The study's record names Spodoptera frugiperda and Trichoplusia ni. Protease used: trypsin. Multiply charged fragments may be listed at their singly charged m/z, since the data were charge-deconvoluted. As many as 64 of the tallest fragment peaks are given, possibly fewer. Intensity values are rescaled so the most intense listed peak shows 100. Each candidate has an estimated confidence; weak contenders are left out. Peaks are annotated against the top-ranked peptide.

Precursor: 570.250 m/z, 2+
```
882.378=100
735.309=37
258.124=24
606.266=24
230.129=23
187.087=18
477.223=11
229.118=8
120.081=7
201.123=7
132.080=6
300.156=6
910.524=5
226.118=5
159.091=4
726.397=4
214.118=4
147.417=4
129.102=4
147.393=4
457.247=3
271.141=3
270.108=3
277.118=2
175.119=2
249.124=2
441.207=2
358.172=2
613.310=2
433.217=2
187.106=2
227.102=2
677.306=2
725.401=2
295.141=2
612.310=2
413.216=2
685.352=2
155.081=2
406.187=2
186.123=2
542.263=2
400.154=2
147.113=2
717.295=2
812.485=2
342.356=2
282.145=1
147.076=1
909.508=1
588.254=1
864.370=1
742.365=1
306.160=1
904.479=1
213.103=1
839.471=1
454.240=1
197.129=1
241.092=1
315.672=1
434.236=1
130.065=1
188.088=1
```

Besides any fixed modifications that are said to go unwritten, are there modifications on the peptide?
Yes, record carbamidomethylation on C7.

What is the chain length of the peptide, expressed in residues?
9 amino acid residues.

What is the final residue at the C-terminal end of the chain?
Arginine (R).

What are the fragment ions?
175.119 y(1) +R
406.187 y(3) +C[Carbamidomethyl]A
477.223 y(4) +A
606.266 y(5) +E
735.309 y(6) +E
882.378 y(7) +F
258.124 b(2) +AW
588.254 y(5)-H2O
717.295 y(6)-H2O
864.370 y(7)-H2O
230.129 a(2)
249.124 int. FE-CO
277.118 int. FE
120.081 imm F
159.091 imm W

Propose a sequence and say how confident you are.
AWFEEAC[Carbamidomethyl]AR
Posterior probability: 99%